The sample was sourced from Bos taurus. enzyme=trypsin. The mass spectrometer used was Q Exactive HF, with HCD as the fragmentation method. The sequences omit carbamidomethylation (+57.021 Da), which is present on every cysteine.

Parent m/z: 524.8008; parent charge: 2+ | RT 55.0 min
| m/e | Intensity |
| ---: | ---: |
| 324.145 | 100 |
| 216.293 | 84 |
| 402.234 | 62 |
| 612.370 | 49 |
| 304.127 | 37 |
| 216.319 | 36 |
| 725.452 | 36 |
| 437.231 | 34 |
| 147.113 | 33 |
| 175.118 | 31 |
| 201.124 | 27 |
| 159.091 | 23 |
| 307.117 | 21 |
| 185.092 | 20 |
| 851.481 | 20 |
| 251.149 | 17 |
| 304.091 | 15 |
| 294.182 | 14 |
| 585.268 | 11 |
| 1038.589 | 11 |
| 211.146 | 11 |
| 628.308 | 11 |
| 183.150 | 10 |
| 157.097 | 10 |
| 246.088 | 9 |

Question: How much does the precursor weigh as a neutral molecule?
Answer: The calculation (m/z − 1.00728) × 2 returns 1047.587 Da.

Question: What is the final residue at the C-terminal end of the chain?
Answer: K (lysine).

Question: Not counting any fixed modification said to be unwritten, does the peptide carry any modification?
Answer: No reportable modification.

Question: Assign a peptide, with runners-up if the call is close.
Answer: WHIPIPSAK (almost certain)

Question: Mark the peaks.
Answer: 147.113: y1, 157.097: int(PS-CO), 159.091: W immonium, 183.150: int(IP-CO), 185.092: int(PS), 201.124: y2-NH3, 211.146: int(IP), 251.149: int(HI), 324.145: b2, 402.234: y4, 437.231: b3, 612.370: y6, 725.452: y7

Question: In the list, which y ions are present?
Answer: y1, y4, y6 and y7.

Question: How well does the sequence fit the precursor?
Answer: With a calculated m/z of 524.8006, the error comes to +0.5 ppm.

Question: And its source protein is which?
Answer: Transmembrane protein 87A (TMEM87A, A0AAA9TJA9), residues 42 to 50.

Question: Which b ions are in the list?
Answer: b2 and b3.